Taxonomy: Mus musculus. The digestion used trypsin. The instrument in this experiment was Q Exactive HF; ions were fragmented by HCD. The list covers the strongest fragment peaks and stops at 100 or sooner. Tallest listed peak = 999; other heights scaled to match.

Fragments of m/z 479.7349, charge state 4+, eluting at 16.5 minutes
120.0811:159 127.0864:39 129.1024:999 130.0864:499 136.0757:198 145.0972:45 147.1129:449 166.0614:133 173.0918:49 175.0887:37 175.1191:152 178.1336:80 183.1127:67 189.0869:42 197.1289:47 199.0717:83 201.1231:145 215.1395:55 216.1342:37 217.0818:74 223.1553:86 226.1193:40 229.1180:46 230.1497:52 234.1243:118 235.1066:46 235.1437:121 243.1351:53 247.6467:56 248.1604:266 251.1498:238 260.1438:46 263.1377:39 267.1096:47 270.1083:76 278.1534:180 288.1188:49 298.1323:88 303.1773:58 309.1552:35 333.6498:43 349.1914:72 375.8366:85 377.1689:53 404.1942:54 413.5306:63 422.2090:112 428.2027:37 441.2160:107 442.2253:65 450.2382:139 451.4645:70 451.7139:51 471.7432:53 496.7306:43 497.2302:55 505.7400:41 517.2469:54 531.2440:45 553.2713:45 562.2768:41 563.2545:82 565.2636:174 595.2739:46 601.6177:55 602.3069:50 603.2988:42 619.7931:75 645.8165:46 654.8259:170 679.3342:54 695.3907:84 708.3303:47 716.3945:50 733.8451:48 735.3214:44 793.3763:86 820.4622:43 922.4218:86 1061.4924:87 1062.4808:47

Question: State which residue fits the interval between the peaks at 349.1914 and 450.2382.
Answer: A difference of 101.0468 is observed; it matches threonine (T), residue mass 101.0477.

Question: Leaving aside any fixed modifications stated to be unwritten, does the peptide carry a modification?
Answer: No, none to report.

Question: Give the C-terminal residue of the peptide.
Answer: Lysine (K)

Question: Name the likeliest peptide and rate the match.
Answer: LHERGDASKEDIDTAMK (prob. 99%)

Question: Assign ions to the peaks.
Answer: 129.1024 y1-H2O, 130.0864 y1-NH3, 147.1129 y1, 223.1553 a2, 251.1498 b2, 260.1438 y2-H2O, 270.1083 internal-DTA-H2O, 278.1534 y2, 288.1188 internal-DTA, 349.1914 y3, 413.5306 b11^3+, 450.2382 y4, 451.4645 y16^4+, 451.7139 y16^4+ M+1, 517.2469 y9-NH3^2+, 553.2713 b10-H2O^2+, 562.2768 b10^2+, 565.2636 y5, 601.6177 y16^3+, 619.7931 b11^2+, 733.8451 b13^2+, 793.3763 y7, 922.4218 y8